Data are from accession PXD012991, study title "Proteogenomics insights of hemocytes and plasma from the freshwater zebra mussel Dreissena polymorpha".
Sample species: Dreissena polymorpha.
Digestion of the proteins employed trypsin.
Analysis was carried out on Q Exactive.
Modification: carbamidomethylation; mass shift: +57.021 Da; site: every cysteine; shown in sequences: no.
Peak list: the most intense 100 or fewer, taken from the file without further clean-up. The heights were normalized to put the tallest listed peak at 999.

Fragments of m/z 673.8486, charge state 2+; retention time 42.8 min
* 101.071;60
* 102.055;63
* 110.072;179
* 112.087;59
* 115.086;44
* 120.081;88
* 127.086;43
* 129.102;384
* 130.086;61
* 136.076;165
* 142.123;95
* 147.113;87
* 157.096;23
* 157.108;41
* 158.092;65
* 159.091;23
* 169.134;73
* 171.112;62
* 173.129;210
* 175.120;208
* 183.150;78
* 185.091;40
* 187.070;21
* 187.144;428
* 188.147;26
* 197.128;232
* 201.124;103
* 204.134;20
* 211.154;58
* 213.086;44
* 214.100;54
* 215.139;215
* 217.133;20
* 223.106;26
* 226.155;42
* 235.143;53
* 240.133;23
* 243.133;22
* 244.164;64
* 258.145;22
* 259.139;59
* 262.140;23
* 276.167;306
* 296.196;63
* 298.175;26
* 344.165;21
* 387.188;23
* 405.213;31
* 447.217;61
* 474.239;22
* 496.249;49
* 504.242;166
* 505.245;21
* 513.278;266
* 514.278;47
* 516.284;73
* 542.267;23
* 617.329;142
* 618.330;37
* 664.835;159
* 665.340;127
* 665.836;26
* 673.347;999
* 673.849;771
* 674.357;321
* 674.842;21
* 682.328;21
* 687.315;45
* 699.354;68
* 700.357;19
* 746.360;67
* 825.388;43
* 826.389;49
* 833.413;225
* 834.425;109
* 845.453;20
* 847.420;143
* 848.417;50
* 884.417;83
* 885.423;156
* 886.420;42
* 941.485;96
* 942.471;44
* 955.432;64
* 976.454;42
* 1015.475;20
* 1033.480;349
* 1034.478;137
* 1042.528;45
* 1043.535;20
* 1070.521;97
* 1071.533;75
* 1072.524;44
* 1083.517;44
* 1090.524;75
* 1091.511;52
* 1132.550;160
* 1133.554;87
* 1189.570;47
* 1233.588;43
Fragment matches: [(147.113, "y1"), (262.140, "y2"), (447.217, "y4"), (504.242, "y5"), (617.329, "y6"), (746.360, "y7"), (847.420, "y8"), (976.454, "y9"), (1033.480, "y10"), (1132.550, "y11"), (1233.588, "y12"), (215.139, "b2"), (129.102, "y1-18"), (130.086, "y1-17"), (1015.475, "y10-18"), (197.128, "b2-18"), (296.196, "b3-18"), (187.144, "a2"), (664.835, "parent-18^2"), (240.133, "int(TVG-18)"), (258.145, "int(TVG)"), (387.188, "int(TVGE)"), (102.055, "imm E"), (188.147, "a2 13C"), (505.245, "y5 13C"), (618.330, "y6 13C"), (665.340, "parent-18^2 13C"), (665.836, "parent-18^2 13C2"), (848.417, "y8 13C"), (1034.478, "y10 13C"), (1133.554, "y11 13C")]
Best hit: ITVGETELGNADK
Confidence: 90%
PTMs: none; Calculated monoisotopic mass: 1345.6725 Da; Precursor error: +7.5 ppm; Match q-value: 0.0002; Source protein: Uncharacterized protein (DPMN_118122, A0A9D4JN80); Position in protein: 3230-3242; Observed mass: 1345.683 Da